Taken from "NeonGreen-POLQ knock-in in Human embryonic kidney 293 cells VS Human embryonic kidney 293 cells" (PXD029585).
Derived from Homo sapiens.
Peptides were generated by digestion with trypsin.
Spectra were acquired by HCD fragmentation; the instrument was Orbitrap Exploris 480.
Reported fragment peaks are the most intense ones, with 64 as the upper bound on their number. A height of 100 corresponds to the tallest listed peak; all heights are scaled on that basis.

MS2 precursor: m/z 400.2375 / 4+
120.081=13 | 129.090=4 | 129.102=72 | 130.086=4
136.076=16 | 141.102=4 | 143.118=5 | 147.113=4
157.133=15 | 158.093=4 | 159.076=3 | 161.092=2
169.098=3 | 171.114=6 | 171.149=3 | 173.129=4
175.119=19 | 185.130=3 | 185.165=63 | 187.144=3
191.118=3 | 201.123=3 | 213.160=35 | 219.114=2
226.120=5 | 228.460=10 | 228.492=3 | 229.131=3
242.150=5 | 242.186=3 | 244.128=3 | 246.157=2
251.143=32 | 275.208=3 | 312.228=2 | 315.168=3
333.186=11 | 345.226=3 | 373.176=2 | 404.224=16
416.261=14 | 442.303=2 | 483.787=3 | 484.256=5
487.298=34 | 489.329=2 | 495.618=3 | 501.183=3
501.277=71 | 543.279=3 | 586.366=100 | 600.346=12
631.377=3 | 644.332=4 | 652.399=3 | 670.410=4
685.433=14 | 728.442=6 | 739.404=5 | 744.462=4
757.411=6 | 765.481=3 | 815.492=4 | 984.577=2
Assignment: IADKEVTIKVPAGTR
How sure: near certain, 99%
Modifications: none; Molecular formula: C70H124N20O22; Monoisotopic mass: 1596.9199 Da; Explained intensity: 31%; Precursor neutral mass: 1596.921 Da
Peak labels:
120.081=13 [?] | 129.090=4 [?] | 129.102=72 [?] | 130.086=4 [?]
136.076=16 [?] | 141.102=4 [?] | 143.118=5 [?] | 147.113=4 [?]
157.133=15 [a2] | 158.093=4 [y1-NH3] | 159.076=3 [?] | 161.092=2 [?]
169.098=3 [?] | 171.114=6 [?] | 171.149=3 [?] | 173.129=4 [?]
175.119=19 [y1] | 185.130=3 [b2] | 185.165=63 [?] | 187.144=3 [?]
191.118=3 [?] | 201.123=3 [?] | 213.160=35 [?] | 219.114=2 [?]
226.120=5 [internal PAG] | 228.460=10 [?] | 228.492=3 [?] | 229.131=3 [?]
242.150=5 [?] | 242.186=3 [?] | 244.128=3 [?] | 246.157=2 [?]
251.143=32 [y5 2+] | 275.208=3 [?] | 312.228=2 [?] | 315.168=3 [internal ADK]
333.186=11 [y3] | 345.226=3 [?] | 373.176=2 [?] | 404.224=16 [y4]
416.261=14 [?] | 442.303=2 [internal VTIK] | 483.787=3 [?] | 484.256=5 [y5-NH3]
487.298=34 [?] | 489.329=2 [?] | 495.618=3 [y14 3+] | 501.183=3 [?]
501.277=71 [y5] | 543.279=3 [?] | 586.366=100 [?] | 600.346=12 [y6]
631.377=3 [?] | 644.332=4 [?] | 652.399=3 [?] | 670.410=4 [?]
685.433=14 [?] | 728.442=6 [y7] | 739.404=5 [b7-H2O] | 744.462=4 [?]
757.411=6 [b7] | 765.481=3 [?] | 815.492=4 [?] | 984.577=2 [?]